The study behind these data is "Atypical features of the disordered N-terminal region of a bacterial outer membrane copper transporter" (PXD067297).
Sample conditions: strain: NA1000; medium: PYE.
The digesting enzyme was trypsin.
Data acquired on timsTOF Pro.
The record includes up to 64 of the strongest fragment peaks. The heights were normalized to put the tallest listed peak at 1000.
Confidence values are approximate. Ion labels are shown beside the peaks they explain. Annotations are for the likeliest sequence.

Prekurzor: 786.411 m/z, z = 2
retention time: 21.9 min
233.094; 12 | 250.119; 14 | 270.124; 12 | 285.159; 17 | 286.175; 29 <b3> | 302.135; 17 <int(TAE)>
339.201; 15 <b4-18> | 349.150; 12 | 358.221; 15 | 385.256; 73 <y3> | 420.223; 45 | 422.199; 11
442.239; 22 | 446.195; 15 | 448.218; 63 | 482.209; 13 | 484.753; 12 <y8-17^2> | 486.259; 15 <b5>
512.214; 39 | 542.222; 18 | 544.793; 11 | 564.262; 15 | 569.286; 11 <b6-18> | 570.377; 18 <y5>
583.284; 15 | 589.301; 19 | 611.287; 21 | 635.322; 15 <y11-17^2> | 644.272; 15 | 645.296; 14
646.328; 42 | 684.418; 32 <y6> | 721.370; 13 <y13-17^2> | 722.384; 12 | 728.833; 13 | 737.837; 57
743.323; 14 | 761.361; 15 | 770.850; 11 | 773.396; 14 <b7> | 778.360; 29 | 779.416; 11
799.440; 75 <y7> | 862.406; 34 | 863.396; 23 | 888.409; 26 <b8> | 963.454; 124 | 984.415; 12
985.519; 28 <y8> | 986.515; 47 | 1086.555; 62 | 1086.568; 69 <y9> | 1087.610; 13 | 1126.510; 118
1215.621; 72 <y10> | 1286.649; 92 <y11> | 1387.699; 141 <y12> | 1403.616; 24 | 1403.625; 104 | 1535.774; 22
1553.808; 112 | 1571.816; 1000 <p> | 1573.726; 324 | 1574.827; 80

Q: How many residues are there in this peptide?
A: Its length is 14 residues.

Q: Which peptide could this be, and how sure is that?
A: LATAETWDNGKPIR, 99%

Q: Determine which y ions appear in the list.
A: y3, y5, y6, y7, y8, y9, y10, y11 and y12.

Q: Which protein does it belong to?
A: Aldehyde dehydrogenase (CCNA_03695, A0A0H3CCV8), residues 98 to 111.

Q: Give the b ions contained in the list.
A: b3, b5, b7 and b8.

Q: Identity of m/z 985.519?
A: The annotation at m/z 985.519 is y8, which stands for the last 8 residues (WDNGKPIR), charge 1+.